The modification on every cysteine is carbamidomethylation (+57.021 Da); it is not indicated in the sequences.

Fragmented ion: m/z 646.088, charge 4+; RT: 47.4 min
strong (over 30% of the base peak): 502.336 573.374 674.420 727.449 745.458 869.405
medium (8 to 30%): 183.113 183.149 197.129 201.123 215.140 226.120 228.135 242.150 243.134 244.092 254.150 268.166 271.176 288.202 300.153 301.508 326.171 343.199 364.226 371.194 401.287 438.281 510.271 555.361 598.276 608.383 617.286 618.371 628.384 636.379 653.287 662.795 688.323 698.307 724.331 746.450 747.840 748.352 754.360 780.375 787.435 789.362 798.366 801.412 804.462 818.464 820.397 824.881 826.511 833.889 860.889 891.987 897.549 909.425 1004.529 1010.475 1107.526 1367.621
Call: AGIEGSNEDKGHEAVTAAVATATILR
Certainty: 0.50
Also possible: AGLEGSNEDKGHEAVTAAVATATILR - 0.50
The I/L forms fit the peaks equally well.
Matched peaks for the first candidate:
ion	m/z
int(VT-H2O)	183.113
int(TI-H2O)	197.129
int(VT)	201.123
int(TI)	215.140
b3	242.150
int(IE)	243.134
int(NE)	244.092
y2-NH3	271.176
y2	288.202
int(GIE)	300.153
a4	343.199
y7-H2O++	364.226
b4	371.194
y3	401.287
y4	502.336
y5-H2O	555.361
y5	573.374
b12++	598.276
b13++	662.795
y6	674.420
b14++	698.307
y7-H2O	727.449
y7	745.458
b15++	747.840
b16-H2O++	789.362
b16++	798.366
b17-H2O++	824.881
y8-H2O	826.511
b17++	833.889
b18-NH3++	860.889
b18++	869.405
y9-H2O	897.549

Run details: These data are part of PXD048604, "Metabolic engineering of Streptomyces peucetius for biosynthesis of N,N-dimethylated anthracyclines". Organism(s): Streptomyces peucetius subsp. caesius. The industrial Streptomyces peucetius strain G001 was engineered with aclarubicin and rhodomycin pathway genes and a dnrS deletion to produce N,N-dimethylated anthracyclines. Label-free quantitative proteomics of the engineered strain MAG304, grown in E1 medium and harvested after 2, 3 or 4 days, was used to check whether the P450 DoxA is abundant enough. The peptides result from digestion with trypsin. Instrument and fragmentation method: Q Exactive HF, HCD.